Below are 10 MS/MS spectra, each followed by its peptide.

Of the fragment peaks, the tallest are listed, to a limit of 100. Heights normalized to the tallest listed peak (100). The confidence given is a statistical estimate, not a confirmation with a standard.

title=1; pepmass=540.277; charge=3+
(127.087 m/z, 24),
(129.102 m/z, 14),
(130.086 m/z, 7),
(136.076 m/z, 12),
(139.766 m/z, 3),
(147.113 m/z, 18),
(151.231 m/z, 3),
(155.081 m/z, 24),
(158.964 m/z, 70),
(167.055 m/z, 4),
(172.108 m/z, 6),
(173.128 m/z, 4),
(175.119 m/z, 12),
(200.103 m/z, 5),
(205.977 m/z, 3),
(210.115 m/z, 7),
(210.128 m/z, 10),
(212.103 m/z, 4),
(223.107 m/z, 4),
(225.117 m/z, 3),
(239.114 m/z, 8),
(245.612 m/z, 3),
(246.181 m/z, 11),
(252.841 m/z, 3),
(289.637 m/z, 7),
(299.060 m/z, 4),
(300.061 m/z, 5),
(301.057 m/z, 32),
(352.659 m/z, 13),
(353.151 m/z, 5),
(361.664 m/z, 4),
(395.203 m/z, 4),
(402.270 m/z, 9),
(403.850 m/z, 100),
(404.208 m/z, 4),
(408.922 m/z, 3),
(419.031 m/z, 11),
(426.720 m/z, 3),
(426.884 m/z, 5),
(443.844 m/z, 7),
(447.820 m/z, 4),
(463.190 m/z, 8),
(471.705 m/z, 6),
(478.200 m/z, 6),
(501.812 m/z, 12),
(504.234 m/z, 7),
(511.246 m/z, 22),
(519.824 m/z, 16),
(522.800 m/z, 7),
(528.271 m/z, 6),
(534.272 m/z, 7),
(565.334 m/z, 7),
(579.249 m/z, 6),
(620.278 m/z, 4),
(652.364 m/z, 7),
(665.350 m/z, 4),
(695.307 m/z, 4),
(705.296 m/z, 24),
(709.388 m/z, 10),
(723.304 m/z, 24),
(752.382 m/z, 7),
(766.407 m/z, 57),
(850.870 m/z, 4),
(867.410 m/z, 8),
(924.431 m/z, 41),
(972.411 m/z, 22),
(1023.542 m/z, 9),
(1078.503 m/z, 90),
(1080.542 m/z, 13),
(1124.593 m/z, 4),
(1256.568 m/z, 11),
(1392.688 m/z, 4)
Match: QAASHTGSLGGSYGVVK
How sure: 99%
Theoretical neutral mass: 1617.8111 Da; Share of listed intensity explained: 27%; Cleavages seen: 11 of 16; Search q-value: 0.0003
Marked peaks: y1-H2O (129.102), y1-NH3 (130.086), imm Y (136.076), y1 (147.113), a2 (172.108), y3++ (173.128), b2 (200.103), b5-H2O++ (239.114), y2 (246.181), b6-H2O++ (289.637), b8-H2O++ (361.664), y4 (402.270), b5-NH3 (478.200), p-H2O+++ (534.272), y5 (565.334), b6-NH3 (579.249), y6 (652.364), y7 (709.388), b8-NH3 (723.304), y8 (766.407), y11 (1023.542), y12 (1124.593), b14-H2O (1256.568)

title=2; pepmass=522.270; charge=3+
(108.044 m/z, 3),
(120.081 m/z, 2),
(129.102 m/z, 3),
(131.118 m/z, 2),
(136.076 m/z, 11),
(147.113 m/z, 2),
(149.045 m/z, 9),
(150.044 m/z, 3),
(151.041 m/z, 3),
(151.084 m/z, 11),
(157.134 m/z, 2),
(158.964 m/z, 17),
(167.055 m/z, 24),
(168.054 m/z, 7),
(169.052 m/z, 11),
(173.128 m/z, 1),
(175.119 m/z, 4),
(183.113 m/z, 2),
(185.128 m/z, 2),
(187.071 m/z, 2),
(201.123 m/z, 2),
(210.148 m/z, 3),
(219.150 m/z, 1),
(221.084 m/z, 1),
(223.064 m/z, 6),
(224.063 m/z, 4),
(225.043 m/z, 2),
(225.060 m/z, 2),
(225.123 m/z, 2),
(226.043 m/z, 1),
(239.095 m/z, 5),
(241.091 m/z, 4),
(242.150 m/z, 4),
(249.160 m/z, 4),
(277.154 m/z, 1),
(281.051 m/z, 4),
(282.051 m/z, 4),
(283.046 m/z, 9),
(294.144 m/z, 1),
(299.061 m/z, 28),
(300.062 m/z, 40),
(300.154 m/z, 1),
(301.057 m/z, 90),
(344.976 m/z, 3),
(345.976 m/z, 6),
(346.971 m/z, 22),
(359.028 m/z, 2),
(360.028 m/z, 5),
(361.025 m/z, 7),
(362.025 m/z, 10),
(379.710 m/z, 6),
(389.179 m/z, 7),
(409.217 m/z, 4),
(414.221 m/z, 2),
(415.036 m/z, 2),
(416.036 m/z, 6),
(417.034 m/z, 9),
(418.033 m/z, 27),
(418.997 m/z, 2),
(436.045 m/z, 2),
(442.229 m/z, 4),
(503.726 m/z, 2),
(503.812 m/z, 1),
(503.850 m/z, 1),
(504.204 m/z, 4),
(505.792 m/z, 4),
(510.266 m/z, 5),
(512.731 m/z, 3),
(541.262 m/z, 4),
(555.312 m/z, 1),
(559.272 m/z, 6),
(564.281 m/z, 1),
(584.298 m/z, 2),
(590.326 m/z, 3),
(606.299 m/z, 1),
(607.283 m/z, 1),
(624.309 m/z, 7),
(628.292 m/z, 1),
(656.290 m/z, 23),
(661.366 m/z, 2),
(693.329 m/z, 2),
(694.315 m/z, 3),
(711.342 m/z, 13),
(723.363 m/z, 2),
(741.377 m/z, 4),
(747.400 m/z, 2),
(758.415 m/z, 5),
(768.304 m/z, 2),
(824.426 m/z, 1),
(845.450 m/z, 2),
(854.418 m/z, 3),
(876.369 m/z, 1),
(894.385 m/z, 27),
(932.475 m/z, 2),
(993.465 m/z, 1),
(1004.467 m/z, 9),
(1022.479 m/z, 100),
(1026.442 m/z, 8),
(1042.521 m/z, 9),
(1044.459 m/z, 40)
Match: IQEAIGELSNTAYR
How sure: 90%
Theoretical neutral mass: 1563.7893 Da; Share of listed intensity explained: 9%; Cleavages seen: 9 of 13; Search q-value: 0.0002
Marked peaks: imm Y (136.076), y1 (175.119), b2-NH3 (225.123), b2 (242.150), y3 (409.217), b4 (442.229), y4 (510.266), b5 (555.312), y5-H2O (606.299), y5-NH3 (607.283), y5 (624.309), y6-H2O (693.329), y6-NH3 (694.315), y6 (711.342), b7-H2O (723.363), b7 (741.377), y7 (824.426), y9-NH3 (993.465)

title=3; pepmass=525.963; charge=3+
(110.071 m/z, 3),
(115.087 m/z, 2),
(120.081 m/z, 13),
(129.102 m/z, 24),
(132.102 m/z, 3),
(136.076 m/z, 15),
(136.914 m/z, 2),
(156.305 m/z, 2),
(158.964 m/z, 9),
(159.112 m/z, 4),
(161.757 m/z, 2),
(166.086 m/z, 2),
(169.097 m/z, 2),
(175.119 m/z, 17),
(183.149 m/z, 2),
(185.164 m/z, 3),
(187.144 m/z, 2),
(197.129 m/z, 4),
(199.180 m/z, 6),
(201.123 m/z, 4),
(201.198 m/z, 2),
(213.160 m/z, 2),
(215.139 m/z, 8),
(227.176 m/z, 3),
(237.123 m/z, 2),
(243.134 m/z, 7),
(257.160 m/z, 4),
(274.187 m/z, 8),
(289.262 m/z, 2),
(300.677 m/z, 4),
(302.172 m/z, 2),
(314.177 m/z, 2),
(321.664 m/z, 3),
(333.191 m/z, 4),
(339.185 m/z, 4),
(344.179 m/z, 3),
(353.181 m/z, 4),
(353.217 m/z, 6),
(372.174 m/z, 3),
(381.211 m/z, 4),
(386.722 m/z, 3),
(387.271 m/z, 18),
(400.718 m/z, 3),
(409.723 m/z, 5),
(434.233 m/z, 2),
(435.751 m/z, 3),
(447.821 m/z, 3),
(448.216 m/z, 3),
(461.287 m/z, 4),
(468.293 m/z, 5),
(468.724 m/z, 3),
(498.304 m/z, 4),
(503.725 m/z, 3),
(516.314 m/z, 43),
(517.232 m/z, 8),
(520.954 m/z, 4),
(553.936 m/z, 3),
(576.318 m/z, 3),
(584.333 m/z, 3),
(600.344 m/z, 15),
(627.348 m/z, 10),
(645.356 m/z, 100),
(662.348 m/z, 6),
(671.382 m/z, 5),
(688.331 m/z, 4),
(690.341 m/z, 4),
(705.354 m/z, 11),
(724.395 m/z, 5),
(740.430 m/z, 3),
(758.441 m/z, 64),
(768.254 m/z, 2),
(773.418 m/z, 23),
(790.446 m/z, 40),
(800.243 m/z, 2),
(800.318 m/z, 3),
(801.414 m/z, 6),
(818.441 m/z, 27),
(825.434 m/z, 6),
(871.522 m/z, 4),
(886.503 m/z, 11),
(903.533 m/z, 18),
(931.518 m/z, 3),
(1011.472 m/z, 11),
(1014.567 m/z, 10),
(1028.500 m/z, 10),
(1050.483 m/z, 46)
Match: KGFKDEILEEIVR
How sure: 99%
Theoretical neutral mass: 1574.8668 Da; Share of listed intensity explained: 60%; Cleavages seen: 11 of 12; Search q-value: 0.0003
Marked peaks: imm F (120.081), b2-NH3 (169.097), y1 (175.119), internal IV-CO (185.164), internal IL-CO (199.180), internal IV (213.160), internal EI-CO (215.139), internal IL (227.176), internal EI (243.134), y2-NH3 (257.160), y2 (274.187), y5-H2O++ (314.177), b3 (333.191), b6-H2O++ (344.179), b6++ (353.181), internal LEE (372.174), y3 (387.271), b7-H2O++ (400.718), b7++ (409.723), internal GFKD (448.216), b4 (461.287), y4-H2O (498.304), y4 (516.314), b5 (576.318), y5-H2O (627.348), y5 (645.356), b6-NH3 (688.331), b6 (705.354), y12++ (724.395), y6-H2O (740.430), y6 (758.441), a7 (790.446), b7-NH3 (801.414), b7 (818.441), y7 (871.522), a8 (903.533), b8 (931.518)

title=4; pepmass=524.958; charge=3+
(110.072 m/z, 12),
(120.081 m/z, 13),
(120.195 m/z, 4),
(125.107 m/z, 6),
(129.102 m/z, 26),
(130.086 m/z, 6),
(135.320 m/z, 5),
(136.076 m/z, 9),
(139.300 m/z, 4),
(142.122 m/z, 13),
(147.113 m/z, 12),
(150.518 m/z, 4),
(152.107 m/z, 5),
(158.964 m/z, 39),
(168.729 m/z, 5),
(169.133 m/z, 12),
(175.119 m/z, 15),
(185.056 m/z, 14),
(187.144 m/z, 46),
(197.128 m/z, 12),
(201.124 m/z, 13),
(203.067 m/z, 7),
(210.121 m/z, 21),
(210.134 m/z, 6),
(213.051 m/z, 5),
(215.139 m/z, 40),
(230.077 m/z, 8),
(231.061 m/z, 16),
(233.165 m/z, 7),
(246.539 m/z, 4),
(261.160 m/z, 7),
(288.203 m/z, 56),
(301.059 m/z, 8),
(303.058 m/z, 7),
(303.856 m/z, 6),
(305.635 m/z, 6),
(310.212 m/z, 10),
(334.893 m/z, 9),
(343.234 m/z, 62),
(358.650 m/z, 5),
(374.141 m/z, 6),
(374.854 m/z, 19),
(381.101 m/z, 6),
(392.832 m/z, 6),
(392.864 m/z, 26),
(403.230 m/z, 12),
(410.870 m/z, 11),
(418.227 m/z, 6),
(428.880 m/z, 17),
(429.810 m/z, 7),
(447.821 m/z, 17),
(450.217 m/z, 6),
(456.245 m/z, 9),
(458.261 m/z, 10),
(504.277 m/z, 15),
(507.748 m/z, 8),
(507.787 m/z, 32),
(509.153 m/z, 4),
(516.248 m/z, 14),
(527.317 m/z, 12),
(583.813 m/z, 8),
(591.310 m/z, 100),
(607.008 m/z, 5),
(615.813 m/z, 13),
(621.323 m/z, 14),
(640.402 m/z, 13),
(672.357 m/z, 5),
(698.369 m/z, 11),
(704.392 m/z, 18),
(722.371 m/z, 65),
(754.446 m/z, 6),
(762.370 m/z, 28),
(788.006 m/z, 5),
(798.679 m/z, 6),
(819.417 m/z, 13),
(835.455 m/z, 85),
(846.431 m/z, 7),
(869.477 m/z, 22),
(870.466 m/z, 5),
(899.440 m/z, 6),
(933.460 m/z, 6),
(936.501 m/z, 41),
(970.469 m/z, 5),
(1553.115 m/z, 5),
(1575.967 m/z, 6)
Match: VKGELINDLSTDLR
How sure: 99%
Theoretical neutral mass: 1571.8519 Da; Share of listed intensity explained: 23%; Cleavages seen: 9 of 13; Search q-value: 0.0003
Marked peaks: y1 (175.119), y2 (288.203), y3 (403.230), internal LIND (456.245), y4 (504.277), b5 (527.317), y5 (591.310), b6 (640.402), y6 (704.392), b7 (754.446), y7 (819.417), b8 (869.477), y8 (933.460)

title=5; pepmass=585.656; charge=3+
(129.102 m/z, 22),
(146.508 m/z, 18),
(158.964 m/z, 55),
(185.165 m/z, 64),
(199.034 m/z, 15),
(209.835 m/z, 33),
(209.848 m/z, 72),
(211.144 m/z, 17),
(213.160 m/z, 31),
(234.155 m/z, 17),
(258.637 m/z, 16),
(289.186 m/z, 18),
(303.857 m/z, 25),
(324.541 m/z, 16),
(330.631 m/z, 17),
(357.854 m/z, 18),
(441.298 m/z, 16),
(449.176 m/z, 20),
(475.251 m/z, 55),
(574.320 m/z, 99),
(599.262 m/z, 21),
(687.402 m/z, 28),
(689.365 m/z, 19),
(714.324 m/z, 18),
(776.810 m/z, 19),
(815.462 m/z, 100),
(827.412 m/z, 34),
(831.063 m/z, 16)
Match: LVSDDSPLLGAIVADAAK
How sure: 90%
Theoretical neutral mass: 1753.9462 Da; Share of listed intensity explained: 56%; Cleavages seen: 8 of 17; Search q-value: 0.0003
Marked peaks: y1-H2O (129.102), a2 (185.165), internal PL (211.144), b2 (213.160), y3 (289.186), y5 (475.251), y6 (574.320), b6-H2O (599.262), y7 (687.402), b7 (714.324), y9 (815.462), b8 (827.412)

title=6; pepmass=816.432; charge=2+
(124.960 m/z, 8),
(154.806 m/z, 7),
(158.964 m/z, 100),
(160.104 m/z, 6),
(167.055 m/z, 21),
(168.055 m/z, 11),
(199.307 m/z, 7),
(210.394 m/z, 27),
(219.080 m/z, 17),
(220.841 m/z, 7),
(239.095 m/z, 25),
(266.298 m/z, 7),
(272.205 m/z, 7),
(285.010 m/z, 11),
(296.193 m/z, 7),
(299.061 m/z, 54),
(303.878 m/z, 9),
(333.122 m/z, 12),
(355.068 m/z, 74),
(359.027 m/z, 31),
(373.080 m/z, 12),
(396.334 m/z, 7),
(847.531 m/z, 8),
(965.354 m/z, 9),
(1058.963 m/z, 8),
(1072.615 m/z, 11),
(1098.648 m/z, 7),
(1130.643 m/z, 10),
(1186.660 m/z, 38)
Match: M[Oxidation]ANLGGPELFLAGIGR
How sure: 90%
Theoretical neutral mass: 1630.8501 Da; Share of listed intensity explained: 14%; Cleavages seen: 4 of 15; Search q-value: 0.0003
Marked peaks: b2 (219.080), b3 (333.122), y10 (1072.615), y12 (1186.660)

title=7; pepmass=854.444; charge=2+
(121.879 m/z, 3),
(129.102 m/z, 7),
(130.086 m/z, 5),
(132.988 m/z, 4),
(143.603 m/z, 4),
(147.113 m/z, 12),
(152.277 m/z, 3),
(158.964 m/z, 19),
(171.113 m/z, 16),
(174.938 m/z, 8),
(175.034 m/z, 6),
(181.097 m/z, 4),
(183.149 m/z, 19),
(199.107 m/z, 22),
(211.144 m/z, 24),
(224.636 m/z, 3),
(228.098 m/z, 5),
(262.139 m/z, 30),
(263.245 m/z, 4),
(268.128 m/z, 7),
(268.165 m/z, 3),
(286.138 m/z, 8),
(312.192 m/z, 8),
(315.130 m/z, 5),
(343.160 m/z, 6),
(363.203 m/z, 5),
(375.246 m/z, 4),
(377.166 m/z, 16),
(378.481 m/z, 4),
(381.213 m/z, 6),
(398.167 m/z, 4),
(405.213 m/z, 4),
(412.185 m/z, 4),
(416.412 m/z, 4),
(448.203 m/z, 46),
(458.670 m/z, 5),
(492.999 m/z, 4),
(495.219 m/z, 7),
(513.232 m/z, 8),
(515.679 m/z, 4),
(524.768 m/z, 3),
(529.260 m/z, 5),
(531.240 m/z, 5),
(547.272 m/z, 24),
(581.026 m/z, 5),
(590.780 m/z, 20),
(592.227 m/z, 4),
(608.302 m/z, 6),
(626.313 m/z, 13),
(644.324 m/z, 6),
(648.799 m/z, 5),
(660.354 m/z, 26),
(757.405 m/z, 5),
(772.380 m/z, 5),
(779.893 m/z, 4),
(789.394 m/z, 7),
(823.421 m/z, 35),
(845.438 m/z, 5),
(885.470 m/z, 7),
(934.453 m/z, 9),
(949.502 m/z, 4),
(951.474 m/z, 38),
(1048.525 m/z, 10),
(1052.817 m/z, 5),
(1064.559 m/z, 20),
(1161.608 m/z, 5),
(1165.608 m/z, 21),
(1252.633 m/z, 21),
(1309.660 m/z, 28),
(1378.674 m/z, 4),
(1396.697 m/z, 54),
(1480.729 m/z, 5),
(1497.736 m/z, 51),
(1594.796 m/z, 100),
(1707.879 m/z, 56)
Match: IPTSGSTIQYLVADDK
How sure: 99%
Theoretical neutral mass: 1706.8727 Da; Share of listed intensity explained: 82%; Cleavages seen: 15 of 15; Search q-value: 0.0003
Marked peaks: y1-H2O (129.102), y1-NH3 (130.086), y1 (147.113), internal VA (171.113), internal PT-H2O (181.097), a2 (183.149), internal PT (199.107), b2 (211.144), y2 (262.139), internal PTS-H2O (268.128), internal PTS (286.138), b3 (312.192), internal PTSG (343.160), y3 (377.166), b4-H2O (381.213), internal IQY (405.213), y4 (448.203), y5-H2O (529.260), internal PTSGST (531.240), y5 (547.272), b7-H2O (626.313), b7 (644.324), y6 (660.354), b8 (757.405), y15-NH3++ (789.394), y7 (823.421), p-H2O++ (845.438), b9 (885.470), y8-NH3 (934.453), y8 (951.474), b10 (1048.525), y9 (1064.559), b11 (1161.608), y10 (1165.608), y11 (1252.633), y12 (1309.660), y13-H2O (1378.674), y13 (1396.697), y14-NH3 (1480.729), y14 (1497.736), y15 (1594.796), p (1707.879)

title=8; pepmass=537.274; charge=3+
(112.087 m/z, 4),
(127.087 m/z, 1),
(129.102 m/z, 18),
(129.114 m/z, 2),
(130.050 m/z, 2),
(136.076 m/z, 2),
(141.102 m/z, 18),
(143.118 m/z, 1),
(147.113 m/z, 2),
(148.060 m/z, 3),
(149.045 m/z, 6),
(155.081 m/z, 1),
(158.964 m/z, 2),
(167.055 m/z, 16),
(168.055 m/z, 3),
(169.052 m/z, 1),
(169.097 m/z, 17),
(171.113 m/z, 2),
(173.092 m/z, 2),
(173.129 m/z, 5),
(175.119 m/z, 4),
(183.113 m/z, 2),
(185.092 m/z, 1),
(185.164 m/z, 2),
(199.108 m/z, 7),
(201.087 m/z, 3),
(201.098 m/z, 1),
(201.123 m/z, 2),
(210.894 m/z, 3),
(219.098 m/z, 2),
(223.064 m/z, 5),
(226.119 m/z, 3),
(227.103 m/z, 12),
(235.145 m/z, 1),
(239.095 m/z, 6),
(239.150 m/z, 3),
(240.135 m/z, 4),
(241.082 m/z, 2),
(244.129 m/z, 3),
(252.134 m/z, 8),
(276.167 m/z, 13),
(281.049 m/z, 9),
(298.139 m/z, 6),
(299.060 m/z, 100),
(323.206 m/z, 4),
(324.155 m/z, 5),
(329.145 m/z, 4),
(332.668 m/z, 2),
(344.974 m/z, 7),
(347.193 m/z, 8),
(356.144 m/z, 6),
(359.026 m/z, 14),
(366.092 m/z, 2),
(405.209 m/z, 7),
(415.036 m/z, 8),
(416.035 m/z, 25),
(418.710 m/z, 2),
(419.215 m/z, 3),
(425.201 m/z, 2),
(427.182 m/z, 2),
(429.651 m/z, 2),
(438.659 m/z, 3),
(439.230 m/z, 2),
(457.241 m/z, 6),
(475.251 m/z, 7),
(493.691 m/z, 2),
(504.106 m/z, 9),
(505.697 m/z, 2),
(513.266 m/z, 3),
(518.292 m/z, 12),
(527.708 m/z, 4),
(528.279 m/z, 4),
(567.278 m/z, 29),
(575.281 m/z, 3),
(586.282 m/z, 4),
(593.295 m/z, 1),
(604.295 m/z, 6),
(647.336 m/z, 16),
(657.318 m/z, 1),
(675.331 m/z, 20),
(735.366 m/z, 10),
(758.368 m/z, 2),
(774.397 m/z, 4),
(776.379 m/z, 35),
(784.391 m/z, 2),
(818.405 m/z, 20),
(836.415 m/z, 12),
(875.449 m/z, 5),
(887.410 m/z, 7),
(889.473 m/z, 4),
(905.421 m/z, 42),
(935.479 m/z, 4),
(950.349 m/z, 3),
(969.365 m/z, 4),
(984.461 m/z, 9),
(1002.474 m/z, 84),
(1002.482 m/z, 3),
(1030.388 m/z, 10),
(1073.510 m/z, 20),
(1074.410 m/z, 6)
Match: KDPPEPATVAEQKAE
How sure: 99%
Theoretical neutral mass: 1608.7995 Da; Share of listed intensity explained: 22%; Cleavages seen: 11 of 14; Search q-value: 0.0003
Marked peaks: y1-H2O (130.050), y1 (148.060), y2-H2O (201.087), y2 (219.098), b2-H2O (226.119), b2-NH3 (227.103), b2 (244.129), internal EPA (298.139), b3-NH3 (324.155), internal AEQ (329.145), b6++ (332.668), y3 (347.193), b8++ (418.710), y4-H2O (457.241), y4 (475.251), y10-H2O++ (513.266), b5 (567.278), y5-H2O (586.282), internal PPEPAT (593.295), y5 (604.295), y6-H2O (657.318), y6 (675.331), b7 (735.366), y7 (774.397), b8-H2O (818.405), b8 (836.415), y8 (875.449), b9 (935.479)

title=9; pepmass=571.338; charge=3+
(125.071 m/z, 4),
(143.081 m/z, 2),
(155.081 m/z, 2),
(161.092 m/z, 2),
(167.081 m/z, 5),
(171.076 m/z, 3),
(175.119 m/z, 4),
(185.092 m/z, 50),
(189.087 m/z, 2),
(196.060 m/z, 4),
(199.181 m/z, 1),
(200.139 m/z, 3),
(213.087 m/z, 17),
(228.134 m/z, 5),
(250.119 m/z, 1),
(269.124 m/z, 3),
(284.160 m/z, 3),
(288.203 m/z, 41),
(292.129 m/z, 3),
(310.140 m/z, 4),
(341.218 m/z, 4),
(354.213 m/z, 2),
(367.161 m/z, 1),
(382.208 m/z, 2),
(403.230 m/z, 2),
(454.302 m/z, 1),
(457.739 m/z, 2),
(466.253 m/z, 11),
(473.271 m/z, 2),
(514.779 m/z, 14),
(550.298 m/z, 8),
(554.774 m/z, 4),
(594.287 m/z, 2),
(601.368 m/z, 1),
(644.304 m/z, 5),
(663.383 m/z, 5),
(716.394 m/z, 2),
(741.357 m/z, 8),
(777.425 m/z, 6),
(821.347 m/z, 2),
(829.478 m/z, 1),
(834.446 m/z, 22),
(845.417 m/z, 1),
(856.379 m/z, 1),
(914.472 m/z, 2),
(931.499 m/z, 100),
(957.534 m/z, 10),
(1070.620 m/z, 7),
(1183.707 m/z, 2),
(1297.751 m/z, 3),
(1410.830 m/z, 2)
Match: STLLNIIGALDKPTAGK
How sure: 90%
Theoretical neutral mass: 1710.9880 Da; Share of listed intensity explained: 11%; Cleavages seen: 10 of 16; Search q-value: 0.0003
Marked peaks: a2 (161.092), b2-H2O (171.076), b2 (189.087), y5-H2O++ (228.134), b3-H2O (284.160), y5 (473.271), y6 (601.368), y7 (716.394), y8 (829.478), y10 (957.534), y11 (1070.620), y12 (1183.707), y13 (1297.751), y14 (1410.830)

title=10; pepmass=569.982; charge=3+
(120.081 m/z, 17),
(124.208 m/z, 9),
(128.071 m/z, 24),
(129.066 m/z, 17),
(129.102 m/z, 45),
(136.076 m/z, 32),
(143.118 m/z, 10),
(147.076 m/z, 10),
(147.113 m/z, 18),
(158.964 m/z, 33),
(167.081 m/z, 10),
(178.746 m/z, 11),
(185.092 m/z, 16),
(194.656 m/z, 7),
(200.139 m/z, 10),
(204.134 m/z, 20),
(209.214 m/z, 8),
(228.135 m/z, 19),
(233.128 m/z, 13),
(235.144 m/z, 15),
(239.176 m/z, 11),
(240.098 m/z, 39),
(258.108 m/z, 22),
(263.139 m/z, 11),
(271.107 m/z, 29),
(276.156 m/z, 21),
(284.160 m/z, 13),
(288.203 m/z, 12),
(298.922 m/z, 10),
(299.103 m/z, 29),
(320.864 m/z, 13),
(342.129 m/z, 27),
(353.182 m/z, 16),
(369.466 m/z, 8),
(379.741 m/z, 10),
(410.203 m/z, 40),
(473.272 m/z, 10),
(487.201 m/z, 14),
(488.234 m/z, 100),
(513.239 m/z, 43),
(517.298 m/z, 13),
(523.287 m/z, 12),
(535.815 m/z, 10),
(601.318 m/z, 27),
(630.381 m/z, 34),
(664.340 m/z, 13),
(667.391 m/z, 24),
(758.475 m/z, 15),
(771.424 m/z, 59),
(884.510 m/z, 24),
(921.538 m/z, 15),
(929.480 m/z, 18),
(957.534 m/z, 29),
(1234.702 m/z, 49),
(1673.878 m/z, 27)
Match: NPYVAELYKLALEGK
How sure: 99%
Theoretical neutral mass: 1706.9243 Da; Share of listed intensity explained: 23%; Cleavages seen: 8 of 14; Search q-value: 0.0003
Marked peaks: y1-H2O (129.102), imm Y (136.076), y1 (147.113), y2 (204.134), y7++ (379.741), y5 (517.298), y6 (630.381), y12++ (667.391), y7 (758.475), y8 (921.538), y11 (1234.702)

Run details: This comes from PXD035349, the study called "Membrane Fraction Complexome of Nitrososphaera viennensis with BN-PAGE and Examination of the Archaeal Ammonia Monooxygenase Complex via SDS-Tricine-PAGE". Sample: Nitrososphaera viennensis EN76. The study characterises the membrane protein complexes of the ammonia-oxidizing archaeon Nitrososphaera viennensis to determine the subunit composition of the ammonia monooxygenase (AMO) complex. Membrane proteins from bioreactor-grown cells were separated by blue native PAGE, and gel bands were analysed by proteomics. The main AMO band was further resolved by SDS-Tricine-PAGE, and an AmoC band was digested with trypsin, chymotrypsin or GluC to distinguish AmoC homologs. Cleaved with trypsin. What were the spectra measured on? Q Exactive HF. Fragment peaks have been charge-reduced to 1+ wherever their charge could be determined.